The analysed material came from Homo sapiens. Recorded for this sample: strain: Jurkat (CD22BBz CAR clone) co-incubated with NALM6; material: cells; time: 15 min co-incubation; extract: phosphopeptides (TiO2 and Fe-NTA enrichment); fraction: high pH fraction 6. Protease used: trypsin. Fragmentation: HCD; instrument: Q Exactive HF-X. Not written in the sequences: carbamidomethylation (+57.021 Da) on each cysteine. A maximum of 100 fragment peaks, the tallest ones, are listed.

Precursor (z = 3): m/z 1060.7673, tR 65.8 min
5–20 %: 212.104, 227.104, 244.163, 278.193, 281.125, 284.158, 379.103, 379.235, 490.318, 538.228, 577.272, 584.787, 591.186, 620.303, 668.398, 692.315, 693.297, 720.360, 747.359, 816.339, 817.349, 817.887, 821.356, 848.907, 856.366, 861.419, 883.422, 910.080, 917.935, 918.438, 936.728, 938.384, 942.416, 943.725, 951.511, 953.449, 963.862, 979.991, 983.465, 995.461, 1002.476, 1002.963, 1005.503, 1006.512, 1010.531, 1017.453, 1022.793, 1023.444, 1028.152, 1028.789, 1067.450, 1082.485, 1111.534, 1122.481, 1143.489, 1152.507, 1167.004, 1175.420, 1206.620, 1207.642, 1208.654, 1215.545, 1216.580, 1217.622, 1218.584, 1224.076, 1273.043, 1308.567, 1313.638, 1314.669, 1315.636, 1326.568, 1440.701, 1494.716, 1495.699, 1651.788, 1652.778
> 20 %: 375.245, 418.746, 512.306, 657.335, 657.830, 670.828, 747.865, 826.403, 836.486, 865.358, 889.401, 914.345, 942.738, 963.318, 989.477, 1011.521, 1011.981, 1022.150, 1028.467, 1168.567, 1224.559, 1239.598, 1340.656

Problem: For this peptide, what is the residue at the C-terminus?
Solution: It is arginine (R).

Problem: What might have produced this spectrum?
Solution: AGEPNS[Phospho]PDAEEANS[Phospho]PDVTAGCDPAGVHPPR[Label:13C(6)] (prob. 99%)

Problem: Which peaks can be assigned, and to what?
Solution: 278.193 y2, 375.245 y3, 512.306 y4, 668.398 y6, 836.486 y8, 418.746 y8++, 951.511 y9, 1111.534 y10, 1168.567 y11, 584.787 y11++, 1239.598 y12, 620.303 y12++, 1340.656 y13, 670.828 y13++, 720.360 y14++, 1651.788 y16, 826.403 y16++, 1167.004 y22++, 1273.043 y24++, 817.887 y16-NH3++, 917.935 y18-H3PO4++, 953.449 y19-H3PO4++, 1122.481 y21-H2O++, 538.228 b6-H3PO4, 379.103 int PNS[Phospho], 591.186 int PNS[Phospho]PD, 918.438 y18-H3PO4++ isotope, 1652.778 y16 isotope

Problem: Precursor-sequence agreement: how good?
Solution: Expected m/z 1060.7618; deviation +5.2 ppm.